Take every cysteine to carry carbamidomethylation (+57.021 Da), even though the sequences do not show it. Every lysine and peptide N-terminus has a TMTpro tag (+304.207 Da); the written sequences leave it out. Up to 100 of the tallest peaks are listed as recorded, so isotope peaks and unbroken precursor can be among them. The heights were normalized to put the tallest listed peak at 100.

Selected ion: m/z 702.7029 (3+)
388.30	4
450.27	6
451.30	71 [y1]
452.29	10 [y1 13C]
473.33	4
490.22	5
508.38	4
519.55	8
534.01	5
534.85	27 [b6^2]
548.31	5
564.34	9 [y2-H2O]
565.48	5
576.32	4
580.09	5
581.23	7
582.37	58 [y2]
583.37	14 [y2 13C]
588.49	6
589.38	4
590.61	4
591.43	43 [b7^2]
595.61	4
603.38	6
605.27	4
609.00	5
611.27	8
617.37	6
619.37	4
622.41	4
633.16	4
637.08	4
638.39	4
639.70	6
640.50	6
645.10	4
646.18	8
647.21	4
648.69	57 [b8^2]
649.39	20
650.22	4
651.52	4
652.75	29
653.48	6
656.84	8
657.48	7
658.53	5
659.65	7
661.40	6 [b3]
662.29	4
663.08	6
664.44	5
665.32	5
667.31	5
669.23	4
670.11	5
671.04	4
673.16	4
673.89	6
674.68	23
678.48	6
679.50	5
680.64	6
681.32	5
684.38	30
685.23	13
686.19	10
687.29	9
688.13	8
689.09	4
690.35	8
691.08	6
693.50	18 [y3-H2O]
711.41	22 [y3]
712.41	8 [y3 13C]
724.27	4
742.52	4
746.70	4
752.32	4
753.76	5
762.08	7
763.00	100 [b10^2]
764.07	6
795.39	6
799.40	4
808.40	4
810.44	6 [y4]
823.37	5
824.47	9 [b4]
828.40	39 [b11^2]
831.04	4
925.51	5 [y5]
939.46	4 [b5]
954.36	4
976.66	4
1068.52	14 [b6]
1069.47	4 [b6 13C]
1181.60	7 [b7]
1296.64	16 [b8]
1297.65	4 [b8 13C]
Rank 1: ELNYDELDVEMK
Probability: 0.99
Formula: C80[13C]14H150N16[15N]4O31S | Monoisotopic mass: 2105.0848 Da | Matched intensity: 53% | Bonds covered: 9 of 11 | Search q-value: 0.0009 | From protein: Protein PTHB1 (BBS9, Q3SYG4) | Residues: 375-386 | Taxon: Homo sapiens

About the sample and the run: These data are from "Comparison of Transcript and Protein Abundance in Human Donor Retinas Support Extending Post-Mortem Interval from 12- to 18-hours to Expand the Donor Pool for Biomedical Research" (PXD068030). The sample comes from Homo sapiens. Recorded for this sample: material: retina (macular punch inferior to fovea); mixed in multiplex: post-mortem interval 12 h and 18 h, 7 donors; fraction: high pH fraction 20% acetonitrile. Protein cleavage by trypsin. Spectra were recorded on Orbitrap Eclipse using CID fragmentation. Low-resolution MS/MS; allow 0.5 m/z on fragment masses.